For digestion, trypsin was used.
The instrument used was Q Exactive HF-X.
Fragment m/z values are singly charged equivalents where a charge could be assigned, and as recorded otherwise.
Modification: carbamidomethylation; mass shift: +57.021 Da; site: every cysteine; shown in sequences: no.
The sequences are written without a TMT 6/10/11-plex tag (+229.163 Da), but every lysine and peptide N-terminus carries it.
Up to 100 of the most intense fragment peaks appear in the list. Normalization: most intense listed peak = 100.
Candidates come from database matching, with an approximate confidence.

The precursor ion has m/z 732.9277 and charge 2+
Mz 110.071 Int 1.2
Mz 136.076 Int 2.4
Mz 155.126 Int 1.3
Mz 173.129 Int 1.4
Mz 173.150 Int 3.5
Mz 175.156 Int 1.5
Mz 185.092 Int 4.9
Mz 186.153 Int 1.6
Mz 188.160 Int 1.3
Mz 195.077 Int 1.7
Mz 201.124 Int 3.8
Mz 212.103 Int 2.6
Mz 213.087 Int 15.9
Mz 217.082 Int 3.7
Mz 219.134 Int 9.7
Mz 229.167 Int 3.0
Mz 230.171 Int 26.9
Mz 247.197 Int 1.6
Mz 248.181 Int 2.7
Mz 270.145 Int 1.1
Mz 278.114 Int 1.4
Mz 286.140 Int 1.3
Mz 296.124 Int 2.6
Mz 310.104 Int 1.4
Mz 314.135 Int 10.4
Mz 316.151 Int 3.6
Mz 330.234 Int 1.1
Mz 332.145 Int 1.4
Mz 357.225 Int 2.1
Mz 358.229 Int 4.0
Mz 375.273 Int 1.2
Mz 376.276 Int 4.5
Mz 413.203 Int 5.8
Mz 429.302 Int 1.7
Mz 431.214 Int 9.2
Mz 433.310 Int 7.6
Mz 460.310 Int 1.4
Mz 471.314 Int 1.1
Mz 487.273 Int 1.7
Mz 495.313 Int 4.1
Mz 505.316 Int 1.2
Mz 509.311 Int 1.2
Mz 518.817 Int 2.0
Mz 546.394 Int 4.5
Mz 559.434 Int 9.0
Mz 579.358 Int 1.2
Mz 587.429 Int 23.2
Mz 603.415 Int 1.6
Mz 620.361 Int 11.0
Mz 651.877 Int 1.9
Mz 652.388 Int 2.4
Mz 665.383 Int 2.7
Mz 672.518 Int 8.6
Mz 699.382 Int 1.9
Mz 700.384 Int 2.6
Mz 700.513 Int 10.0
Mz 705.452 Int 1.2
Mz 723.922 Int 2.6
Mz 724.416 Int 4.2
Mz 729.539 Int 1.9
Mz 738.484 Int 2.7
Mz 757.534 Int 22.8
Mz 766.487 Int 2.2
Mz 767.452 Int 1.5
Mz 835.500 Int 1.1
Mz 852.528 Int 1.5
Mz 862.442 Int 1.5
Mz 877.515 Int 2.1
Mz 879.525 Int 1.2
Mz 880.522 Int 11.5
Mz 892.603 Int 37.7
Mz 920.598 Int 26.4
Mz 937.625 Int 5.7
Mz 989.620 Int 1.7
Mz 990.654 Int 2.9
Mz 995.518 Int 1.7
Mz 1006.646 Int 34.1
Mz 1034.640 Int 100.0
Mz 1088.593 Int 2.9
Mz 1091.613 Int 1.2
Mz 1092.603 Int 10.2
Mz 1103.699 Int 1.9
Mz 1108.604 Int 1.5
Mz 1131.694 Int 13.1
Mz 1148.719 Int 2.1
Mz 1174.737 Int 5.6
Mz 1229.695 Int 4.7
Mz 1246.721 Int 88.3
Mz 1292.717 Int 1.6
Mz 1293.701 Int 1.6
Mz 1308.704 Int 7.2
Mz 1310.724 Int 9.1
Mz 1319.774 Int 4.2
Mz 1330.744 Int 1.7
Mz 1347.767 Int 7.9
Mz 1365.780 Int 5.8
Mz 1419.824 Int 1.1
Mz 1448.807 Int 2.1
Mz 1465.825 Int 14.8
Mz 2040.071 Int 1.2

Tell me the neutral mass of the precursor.
It is 1463.841 Da, since (m/z − 1.00728) × 2 gives that value.

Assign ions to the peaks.
136.076: immonium Y
185.092: internal-PD-28
201.124: y2-18
212.103: internal-NP
213.087: internal-PD
217.082: internal-DT
219.134: y2
230.171: tag ion
278.114: internal-YN
296.124: internal-PDT-18
314.135: internal-PDT
316.151: y3-18
413.203: y4-18
431.214: y4
509.311: b5-17^2
559.434: a1
587.429: b1
665.383: b8-18^2
672.518: a2
700.513: b2
723.922: precursor-18^2
724.416: precursor-17^2
729.539: a3
757.534: b3
892.603: a4
920.598: b4
1006.646: a5
1034.640: b5
1103.699: a6
1131.694: b6
1229.695: b7-17
1246.721: b7
1319.774: a8
1330.744: b8-17
1347.767: b8

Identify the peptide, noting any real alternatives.
KIGYNPDTV (very strong)